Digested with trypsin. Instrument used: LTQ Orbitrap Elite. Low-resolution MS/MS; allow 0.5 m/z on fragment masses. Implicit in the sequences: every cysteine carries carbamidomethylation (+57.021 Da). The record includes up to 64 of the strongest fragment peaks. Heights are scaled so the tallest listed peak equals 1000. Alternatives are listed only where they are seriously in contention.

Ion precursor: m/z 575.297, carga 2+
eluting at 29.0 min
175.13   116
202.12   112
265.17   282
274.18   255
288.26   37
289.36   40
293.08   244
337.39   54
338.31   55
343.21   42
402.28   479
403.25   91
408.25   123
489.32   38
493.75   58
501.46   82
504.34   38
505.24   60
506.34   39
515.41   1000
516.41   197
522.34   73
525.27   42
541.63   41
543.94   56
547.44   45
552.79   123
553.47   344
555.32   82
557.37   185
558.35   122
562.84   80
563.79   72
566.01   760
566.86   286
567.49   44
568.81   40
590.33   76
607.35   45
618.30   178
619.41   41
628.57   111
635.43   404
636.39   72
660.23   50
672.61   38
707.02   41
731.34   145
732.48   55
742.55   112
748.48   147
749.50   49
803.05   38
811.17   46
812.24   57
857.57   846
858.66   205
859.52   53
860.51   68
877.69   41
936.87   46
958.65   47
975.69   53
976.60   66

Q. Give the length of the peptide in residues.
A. 9 residues.

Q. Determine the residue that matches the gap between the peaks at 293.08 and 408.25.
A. The gap amounts to 115.17; the matching residue is aspartate (D) at residue mass 115.03.

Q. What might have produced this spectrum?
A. YEDNILQVR
Est. probability: 99%

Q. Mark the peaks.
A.
  175.13 y1
  274.18 y2
  402.28 y3
  515.41 y4
  628.57 y5
  742.55 y6
  857.57 y7
  293.08 b2
  408.25 b3
  522.34 b4
  635.43 b5
  748.48 b6
  975.69 b8
  504.34 b4-H2O
  505.24 b4-NH3
  618.30 b5-NH3
  731.34 b6-NH3
  958.65 b8-NH3
  265.17 a2
  607.35 a5
  566.01 prec-H2O(2+)
  403.25 y3 isotope
  516.41 y4 isotope
  619.41 b5-NH3 isotope
  636.39 b5 isotope
  732.48 b6-NH3 isotope
  749.50 b6 isotope
  858.66 y7 isotope

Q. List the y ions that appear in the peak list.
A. y1, y2, y3, y4, y5, y6 and y7.

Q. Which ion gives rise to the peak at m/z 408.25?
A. The ion observed at m/z 408.25 is b3. It represents the first 3 residues (YED), charge 1+.